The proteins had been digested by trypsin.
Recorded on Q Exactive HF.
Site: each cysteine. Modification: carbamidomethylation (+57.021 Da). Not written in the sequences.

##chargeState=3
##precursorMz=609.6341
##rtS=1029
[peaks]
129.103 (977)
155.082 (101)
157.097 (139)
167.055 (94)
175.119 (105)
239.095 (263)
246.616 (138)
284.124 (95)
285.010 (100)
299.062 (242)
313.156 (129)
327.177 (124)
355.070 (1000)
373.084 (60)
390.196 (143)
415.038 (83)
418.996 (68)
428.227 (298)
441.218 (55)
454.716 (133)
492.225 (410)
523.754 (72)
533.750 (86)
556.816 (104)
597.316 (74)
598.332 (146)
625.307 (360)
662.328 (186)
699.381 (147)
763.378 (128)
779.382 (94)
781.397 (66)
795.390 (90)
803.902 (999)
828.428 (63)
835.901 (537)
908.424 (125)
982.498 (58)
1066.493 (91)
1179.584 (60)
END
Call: GVP(+15.99)GRP(+15.99)GQPGETGLP(+15.99)GM(+15.99)R, tentative, 40%
Fragment assignments: 129.10 [a2], 157.10 [b2], 175.12 [y1], 246.62 [y4++], 284.12 [int PGE], 327.18 [int P(+15.99)GR], 428.23 [y4-CH4SO], 492.23 [y4], 523.75 [y10++], 598.33 [y6-CH4SO], 625.31 [int P(+15.99)GRP(+15.99)GQ], 662.33 [y6], 699.38 [y7-CH4SO], 763.38 [y7], 779.38 [y15++], 781.40 [b8], 803.90 [y16-CH4SO++], 828.43 [y8-CH4SO], 835.90 [y16++], 982.50 [y10-CH4SO]